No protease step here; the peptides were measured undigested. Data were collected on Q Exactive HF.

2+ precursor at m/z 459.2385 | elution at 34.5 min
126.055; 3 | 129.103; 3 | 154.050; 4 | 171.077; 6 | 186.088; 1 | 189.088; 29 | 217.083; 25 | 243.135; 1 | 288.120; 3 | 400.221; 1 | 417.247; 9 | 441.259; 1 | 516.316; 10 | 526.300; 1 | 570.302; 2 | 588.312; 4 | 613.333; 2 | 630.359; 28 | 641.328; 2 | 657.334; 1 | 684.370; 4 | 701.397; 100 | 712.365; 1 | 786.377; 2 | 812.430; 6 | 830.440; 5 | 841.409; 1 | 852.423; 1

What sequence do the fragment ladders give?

For precursor m/z 459.2385 and charge 2+: neutral mass 916.462 Da.

Start at 19.018 (water plus a proton) and follow the y series from the C-terminus:
y(n) 417.247: +398.229 = a gap of unknown composition
y(n) 516.316: +99.069 = V
y(n) 630.359: +114.043 = N
y(n) 701.397: +71.038 = A
y(n) 830.440: +129.043 = E
MH+ - last y ion: 87.03 = S

b series read N-terminus first; origin at a proton (1.007):
b2 217.083: +216.076 = a gap that fits C + L/I, or D + T, or E + S (order open)
b3 288.120: +71.037 = A
b(n) 657.334: +369.214 = a gap of unknown composition
b(n) 786.377: +129.043 = E
Step from the final b ion to the whole peptide (MH+ - H2O): 113.08 = L/I

b 657.334 plus y 417.247 differs from the neutral mass plus two protons by 156.10 = R

Match = SEANVREI, mass (calc.) = 916.461 Da. The masses do not tell L from I, so that choice is not read from the ladders.

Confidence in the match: 98%
Interpreted peaks:
internal AN 186.088
a2 189.088
b2 217.083
y2-18 243.135
b3 288.120
y3-17 400.221
y3 417.247
internal ANVR 441.259
y4 516.316
y5-17 613.333
y5 630.359
b6 657.334
y6-17 684.370
y6 701.397
b7 786.377
y7-18 812.430
y7 830.440